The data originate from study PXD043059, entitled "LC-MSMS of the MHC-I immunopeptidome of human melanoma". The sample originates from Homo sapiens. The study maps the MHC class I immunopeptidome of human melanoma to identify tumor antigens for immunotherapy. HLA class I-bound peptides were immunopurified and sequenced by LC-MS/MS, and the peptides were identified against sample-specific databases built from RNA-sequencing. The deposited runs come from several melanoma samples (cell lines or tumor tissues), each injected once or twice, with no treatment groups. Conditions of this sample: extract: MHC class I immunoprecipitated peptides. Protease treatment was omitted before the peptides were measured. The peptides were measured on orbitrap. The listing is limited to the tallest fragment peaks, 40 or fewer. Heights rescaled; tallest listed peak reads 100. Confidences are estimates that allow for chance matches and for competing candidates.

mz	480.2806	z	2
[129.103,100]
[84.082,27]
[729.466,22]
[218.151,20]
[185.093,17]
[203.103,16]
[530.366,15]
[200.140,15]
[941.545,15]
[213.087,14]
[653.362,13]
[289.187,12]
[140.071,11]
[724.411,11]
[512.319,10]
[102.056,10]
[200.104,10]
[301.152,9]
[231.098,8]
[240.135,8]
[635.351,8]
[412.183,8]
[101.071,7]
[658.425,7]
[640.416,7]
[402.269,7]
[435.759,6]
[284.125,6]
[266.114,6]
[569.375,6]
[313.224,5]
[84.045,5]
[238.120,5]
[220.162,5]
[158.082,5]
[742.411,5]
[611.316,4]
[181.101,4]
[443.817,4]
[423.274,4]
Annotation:
m/z 84.045: imm(E-H2O)
m/z 84.082: imm(K-NH3)
m/z 101.071: imm(Q)
m/z 102.056: a1
m/z 200.140: y2-H2O
m/z 203.103: a2
m/z 213.087: b2-H2O
m/z 218.151: y2
m/z 231.098: b2
m/z 284.125: b3-H2O
m/z 289.187: y3
m/z 301.152: internal TAQ
m/z 313.224: internal KIA
m/z 402.269: y4
m/z 412.183: b4-H2O
m/z 435.759: b8^2+
m/z 530.366: y5
m/z 653.362: b6-H2O
m/z 658.425: y6
m/z 729.466: y7
m/z 742.411: b7
Potential peptides:
  ETAQKIAKA 99%
Modifications: none; Elemental formula: C41H74N12O14; Precursor mass error: +2.0 ppm; Cleavages seen: 7 of 8; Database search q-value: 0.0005; Measured neutral mass: 958.547 Da